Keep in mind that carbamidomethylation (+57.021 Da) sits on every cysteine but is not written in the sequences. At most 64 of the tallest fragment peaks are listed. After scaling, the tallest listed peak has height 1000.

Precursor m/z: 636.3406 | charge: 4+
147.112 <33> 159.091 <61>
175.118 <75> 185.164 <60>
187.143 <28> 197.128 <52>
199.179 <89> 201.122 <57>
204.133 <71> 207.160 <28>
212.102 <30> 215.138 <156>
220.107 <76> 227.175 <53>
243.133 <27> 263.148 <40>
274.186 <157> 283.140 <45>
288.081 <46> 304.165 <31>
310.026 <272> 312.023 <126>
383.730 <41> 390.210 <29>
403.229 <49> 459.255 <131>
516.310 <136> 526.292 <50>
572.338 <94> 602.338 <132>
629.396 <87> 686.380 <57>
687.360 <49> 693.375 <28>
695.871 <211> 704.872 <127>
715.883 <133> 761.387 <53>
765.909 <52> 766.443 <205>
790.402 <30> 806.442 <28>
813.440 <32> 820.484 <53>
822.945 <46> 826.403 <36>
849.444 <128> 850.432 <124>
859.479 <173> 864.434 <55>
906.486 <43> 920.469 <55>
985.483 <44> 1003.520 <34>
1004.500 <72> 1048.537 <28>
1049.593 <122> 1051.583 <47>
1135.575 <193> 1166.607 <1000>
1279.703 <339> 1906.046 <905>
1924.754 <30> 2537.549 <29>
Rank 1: FKELSSIDTLEIN(+0.98)GDIHLLEVR
Conf.: 0.99
Precursor error: +0.3 ppm
Cleavages seen: 11 of 21
Organism: Homo sapiens
Precursor neutral mass: 2541.333 Da
Peak labels: 1166.61 (y10), 1279.70 (y11), 695.87 (y12-H2O^2), 766.44 (y6), 274.19 (y2), 516.31 (y4), 704.87 (y12^2), 629.40 (y5), 175.12 (y1), 1004.50 (b9-NH3), 920.47 (b8), 526.29 (y9^2), 403.23 (y3), 1051.58 (y9), 288.08 (int. N(+0.98)GD), 383.73 (y6^2)

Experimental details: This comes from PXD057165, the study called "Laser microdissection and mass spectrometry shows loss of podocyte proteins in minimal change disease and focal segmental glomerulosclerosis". The sample analysed here came from Homo sapiens. The proteins had been digested by trypsin. Instrument = Q Exactive.